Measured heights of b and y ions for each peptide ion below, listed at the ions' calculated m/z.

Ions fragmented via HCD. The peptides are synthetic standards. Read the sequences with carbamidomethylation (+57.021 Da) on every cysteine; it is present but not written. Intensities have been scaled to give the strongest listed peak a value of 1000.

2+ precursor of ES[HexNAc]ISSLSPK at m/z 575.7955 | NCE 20
{244.166, 400} y2
{331.198, 720} y3
{366.219, 220} y7(2+)
{444.282, 240} y4
{531.314, 610} y5
{618.346, 1000} y6
{731.430, 270} y7

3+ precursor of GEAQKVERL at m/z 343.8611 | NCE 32
{132.102, 40} y1
{187.071, 200} b2
{288.203, 200} y2
{322.708, 110} y5(2+)
{386.737, 20} y6(2+)
{417.246, 560} y3
{422.256, 50} y7(2+)
{516.314, 1000} y4
{644.409, 870} y5
{772.468, 50} y6

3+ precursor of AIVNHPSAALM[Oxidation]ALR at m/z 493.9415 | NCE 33
{175.119, 225} y1
{185.128, 663} b2
{253.641, 25} y4(2+)
{284.197, 25} b3
{288.203, 88} y2
{310.183, 75} y5(2+)
{359.240, 312} y3
{395.714, 12} b8(2+)
{473.263, 288} y9(2+)
{506.276, 350} y4
{535.299, 75} b5
{541.792, 363} y10(2+)
{598.814, 175} y11(2+)
{619.360, 137} y5
{648.348, 475} y12(2+)
{690.397, 88} y6
{704.890, 62} y13(2+)
{719.383, 25} b7
{761.434, 75} y7
{790.421, 112} b8
{848.466, 162} y8
{861.458, 137} b9
{945.519, 1000} y9
{974.542, 25} b10
{1082.578, 25} y10

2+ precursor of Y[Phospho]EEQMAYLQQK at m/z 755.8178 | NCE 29
{147.113, 180} y1
{275.171, 190} y2
{373.080, 680} b2
{403.230, 200} y3
{502.122, 140} b3
{516.314, 540} y4
{630.181, 190} b4
{679.377, 830} y5
{750.414, 1000} y6
{761.221, 80} b5
{832.258, 50} b6
{881.455, 860} y7
{1009.514, 300} y8
{1138.556, 310} y9

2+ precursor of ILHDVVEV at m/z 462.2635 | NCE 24
{118.086, 600} y1
{247.129, 160} y2
{289.668, 20} b5(2+)
{339.203, 50} b6(2+)
{364.234, 50} b3
{403.724, 180} b7(2+)
{479.261, 120} b4
{578.330, 510} b5
{677.398, 870} b6
{697.352, 20} y6
{806.441, 1000} b7